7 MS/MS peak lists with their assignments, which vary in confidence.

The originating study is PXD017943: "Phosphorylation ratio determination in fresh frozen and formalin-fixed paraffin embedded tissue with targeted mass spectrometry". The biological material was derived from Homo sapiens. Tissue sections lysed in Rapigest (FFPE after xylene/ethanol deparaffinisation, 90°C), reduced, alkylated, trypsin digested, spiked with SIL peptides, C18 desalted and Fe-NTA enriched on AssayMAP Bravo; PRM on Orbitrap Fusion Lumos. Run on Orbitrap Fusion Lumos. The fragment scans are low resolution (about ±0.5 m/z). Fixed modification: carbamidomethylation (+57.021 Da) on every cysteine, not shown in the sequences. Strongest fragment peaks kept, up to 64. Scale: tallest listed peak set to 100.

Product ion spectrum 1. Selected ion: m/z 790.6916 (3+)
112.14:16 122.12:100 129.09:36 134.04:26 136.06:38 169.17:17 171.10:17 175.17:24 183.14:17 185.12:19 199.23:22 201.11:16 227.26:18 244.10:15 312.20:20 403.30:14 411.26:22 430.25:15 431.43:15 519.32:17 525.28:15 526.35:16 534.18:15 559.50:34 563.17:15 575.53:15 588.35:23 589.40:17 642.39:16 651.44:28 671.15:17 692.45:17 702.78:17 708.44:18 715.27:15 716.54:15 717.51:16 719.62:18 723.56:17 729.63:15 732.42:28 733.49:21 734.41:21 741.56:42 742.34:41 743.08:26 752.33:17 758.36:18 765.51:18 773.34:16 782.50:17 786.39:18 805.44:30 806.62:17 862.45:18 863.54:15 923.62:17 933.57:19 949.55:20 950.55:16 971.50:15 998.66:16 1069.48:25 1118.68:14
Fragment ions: [(175.17, "y1 +R"), (651.44, "y7"), (708.44, "y8 +G"), (805.44, "y9 +P"), (403.30, "y9(2+)"), (862.45, "y10 +G"), (949.55, "y11 +S"), (559.50, "y13(2+) +PA"), (244.10, "b2 +SR"), (411.26, "b3 +S[+79.9663]"), (692.45, "b6 +PSP"), (1069.48, "b9 +S[+79.9663]PL"), (312.20, "y3-NH3"), (971.50, "b9-H3PO4"), (734.41, "b15-H3PO4(2+)"), (758.36, "precursor-H3PO4(3+)"), (806.62, "y9+i")]
Best candidate: SRS[+79.9663]PSPS[+79.9663]PLPSPASGPGPGAPGPR (45%); SRS[+79.9663]PS[+79.9663]PSPLPSPASGPGPGAPGPR (30%); SRSPS[+79.9663]PS[+79.9663]PLPSPASGPGPGAPGPR (10%)
The peaks do not settle the modification site.

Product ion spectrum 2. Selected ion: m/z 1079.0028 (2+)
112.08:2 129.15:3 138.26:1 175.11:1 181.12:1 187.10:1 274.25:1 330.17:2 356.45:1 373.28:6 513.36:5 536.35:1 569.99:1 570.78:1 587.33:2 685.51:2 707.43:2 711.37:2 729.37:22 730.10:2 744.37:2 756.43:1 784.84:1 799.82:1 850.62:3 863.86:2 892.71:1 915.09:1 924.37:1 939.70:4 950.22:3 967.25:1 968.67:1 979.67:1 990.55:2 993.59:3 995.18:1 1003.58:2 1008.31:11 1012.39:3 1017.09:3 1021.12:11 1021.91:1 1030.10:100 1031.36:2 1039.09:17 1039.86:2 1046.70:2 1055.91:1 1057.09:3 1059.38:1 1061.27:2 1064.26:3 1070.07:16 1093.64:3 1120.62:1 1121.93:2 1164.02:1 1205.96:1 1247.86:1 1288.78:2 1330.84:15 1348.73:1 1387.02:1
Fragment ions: [(373.28, "y3 +PTR"), (729.37, "y7"), (587.33, "b5"), (939.70, "b9"), (1093.64, "b11 +PG"), (513.36, "y5-H2O"), (711.37, "y7-H2O"), (1120.62, "y12-H3PO4"), (1288.78, "y14-H3PO4"), (1330.84, "b14-H3PO4"), (1030.10, "precursor-H3PO4(2+)"), (1070.07, "precursor-H2O(2+)")]
Best candidate: TEEARPSPAPGPGT[+79.9663]PTGTPTR (70%); TEEARPSPAPGPGTPTGT[+79.9663]PTR (25%)
The peaks do not settle the modification site.

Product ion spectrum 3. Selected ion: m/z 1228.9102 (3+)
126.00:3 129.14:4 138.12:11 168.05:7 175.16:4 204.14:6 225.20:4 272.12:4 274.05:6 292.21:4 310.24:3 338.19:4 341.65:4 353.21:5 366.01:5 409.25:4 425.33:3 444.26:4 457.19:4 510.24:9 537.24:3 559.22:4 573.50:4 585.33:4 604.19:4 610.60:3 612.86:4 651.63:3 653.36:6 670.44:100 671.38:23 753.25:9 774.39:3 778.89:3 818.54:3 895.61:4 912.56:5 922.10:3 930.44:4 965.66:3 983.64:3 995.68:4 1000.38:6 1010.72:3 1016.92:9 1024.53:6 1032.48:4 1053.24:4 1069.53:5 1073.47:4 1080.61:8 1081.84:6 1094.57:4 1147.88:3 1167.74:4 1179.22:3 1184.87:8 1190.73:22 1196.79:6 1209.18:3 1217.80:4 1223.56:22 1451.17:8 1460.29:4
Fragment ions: no assignments
Best candidate: no reliable match

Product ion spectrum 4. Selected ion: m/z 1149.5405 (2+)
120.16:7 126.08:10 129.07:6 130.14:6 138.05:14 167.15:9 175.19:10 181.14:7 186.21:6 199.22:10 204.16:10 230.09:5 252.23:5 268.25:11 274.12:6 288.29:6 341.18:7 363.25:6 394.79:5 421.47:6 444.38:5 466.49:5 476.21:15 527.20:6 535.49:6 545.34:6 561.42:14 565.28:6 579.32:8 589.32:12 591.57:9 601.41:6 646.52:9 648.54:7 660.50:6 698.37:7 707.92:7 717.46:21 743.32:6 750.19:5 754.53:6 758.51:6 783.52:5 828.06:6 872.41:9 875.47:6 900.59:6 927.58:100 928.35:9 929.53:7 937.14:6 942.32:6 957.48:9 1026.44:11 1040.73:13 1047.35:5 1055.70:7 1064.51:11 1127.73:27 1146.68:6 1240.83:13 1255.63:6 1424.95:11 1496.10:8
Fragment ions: [(175.19, "y1 +R"), (288.29, "y2 +L"), (545.34, "y4 +QE"), (646.52, "y5 +T"), (717.46, "y6 +A"), (927.58, "y8 +PI"), (1040.73, "y9 +L"), (1127.73, "y10 +S"), (1240.83, "y11 +I"), (1424.95, "y13-H3PO4"), (758.51, "b7-H2O"), (199.22, "a2")]
Best candidate: EPT[+79.9663]PSIAS[+79.9663]DISLPIATQELR (60%); EPTPS[+79.9663]IAS[+79.9663]DISLPIATQELR (20%); EPT[+79.9663]PS[+79.9663]IASDISLPIATQELR (15%)
The peaks do not settle the modification site.

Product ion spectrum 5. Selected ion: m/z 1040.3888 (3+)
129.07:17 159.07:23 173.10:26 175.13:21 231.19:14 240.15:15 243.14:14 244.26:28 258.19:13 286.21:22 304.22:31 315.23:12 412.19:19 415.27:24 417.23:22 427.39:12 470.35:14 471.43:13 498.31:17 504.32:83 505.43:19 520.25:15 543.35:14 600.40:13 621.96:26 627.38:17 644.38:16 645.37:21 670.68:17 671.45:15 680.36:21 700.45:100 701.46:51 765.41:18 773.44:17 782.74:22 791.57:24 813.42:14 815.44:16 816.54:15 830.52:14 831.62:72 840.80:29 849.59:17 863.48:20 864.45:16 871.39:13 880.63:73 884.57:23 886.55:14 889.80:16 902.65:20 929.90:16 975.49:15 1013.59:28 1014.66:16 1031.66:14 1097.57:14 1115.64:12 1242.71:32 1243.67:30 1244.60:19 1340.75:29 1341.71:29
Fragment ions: [(175.13, "y1 +R"), (304.22, "y2 +E"), (417.23, "y3 +L"), (504.32, "y4 +S"), (700.45, "y6 +PV"), (815.44, "y7 +D"), (1031.66, "y9 +ES"), (840.80, "y14(2+)"), (173.10, "b2 +TA"), (286.21, "b3 +L"), (415.27, "b4 +E"), (645.37, "b6 +TE"), (975.49, "b9 +SQD"), (498.31, "b5-H2O"), (627.38, "b6-H2O"), (258.19, "a3"), (505.43, "y4+i"), (701.46, "y6+i")]
Best candidate: TALETESQDS[+79.9663]AEPS[+79.9663]GS[+79.9663]EEESDPVSLER (40%); TALETESQDS[+79.9663]AEPSGS[+79.9663]EEES[+79.9663]DPVSLER (15%); TALETESQDS[+79.9663]AEPS[+79.9663]GSEEES[+79.9663]DPVSLER (10%); TALETES[+79.9663]QDSAEPS[+79.9663]GS[+79.9663]EEESDPVSLER (10%)
The peaks do not settle the modification site.

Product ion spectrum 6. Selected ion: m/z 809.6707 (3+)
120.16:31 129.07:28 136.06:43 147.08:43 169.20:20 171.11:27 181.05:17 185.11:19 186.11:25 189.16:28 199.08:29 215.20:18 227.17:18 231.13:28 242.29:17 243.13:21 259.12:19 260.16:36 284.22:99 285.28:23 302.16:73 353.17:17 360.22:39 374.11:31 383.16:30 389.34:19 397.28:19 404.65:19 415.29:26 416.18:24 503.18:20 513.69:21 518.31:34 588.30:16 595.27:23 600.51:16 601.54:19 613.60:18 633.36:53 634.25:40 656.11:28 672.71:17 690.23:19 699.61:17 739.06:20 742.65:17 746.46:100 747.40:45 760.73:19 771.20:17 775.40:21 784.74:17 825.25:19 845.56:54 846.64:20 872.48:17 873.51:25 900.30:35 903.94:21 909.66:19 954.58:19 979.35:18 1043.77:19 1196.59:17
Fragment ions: [(147.08, "y1 +K"), (260.16, "y2 +L"), (389.34, "y3 +E"), (518.31, "y4 +E"), (633.36, "y5 +D"), (746.46, "y6 +L"), (845.56, "y7 +V"), (189.16, "b2 +TS"), (302.16, "b3 +L"), (415.29, "b4 +I"), (171.11, "b2-H2O"), (284.22, "b3-H2O"), (397.28, "b4-H2O"), (747.40, "y6+i"), (846.64, "y7+i")]
Best candidate: TSLITEEEDS[+79.9663]TS[+79.9663]EVLDEELK (45%); TSLITEEEDST[+79.9663]S[+79.9663]EVLDEELK (25%); TSLITEEEDS[+79.9663]T[+79.9663]SEVLDEELK (20%)
The peaks do not settle the modification site.

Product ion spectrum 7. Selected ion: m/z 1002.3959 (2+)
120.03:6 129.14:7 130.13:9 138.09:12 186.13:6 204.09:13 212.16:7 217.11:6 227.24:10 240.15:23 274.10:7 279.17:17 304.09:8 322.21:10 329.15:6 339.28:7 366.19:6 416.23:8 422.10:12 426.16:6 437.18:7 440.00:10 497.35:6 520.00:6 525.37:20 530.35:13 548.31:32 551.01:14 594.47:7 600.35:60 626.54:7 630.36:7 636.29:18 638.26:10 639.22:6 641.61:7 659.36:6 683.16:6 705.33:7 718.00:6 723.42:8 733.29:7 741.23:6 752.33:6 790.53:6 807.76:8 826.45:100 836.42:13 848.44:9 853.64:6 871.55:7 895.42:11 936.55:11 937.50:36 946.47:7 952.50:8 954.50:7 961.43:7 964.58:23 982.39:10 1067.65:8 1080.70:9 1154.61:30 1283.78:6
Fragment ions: [(279.17, "y2 +PY"), (416.23, "y3 +H"), (600.35, "y5 +PS"), (826.45, "y7 +PE"), (954.50, "y8 +Q"), (1067.65, "y9 +L"), (1154.61, "y10 +S"), (1283.78, "y11 +E"), (936.55, "y8-H2O"), (525.37, "y9-H2O(2+)"), (853.64, "y14-H3PO4(2+)"), (437.18, "b4-H3PO4"), (752.33, "b6-H3PO4"), (952.50, "b8-H3PO4"), (937.50, "b7 or y8-NH3")]
Best candidate: LSS[+79.9663]S[+79.9663]WESLQPEPSHPY (35%); LS[+79.9663]S[+79.9663]SWESLQPEPSHPY (35%); LS[+79.9663]SS[+79.9663]WESLQPEPSHPY (30%)
The peaks do not settle the modification site.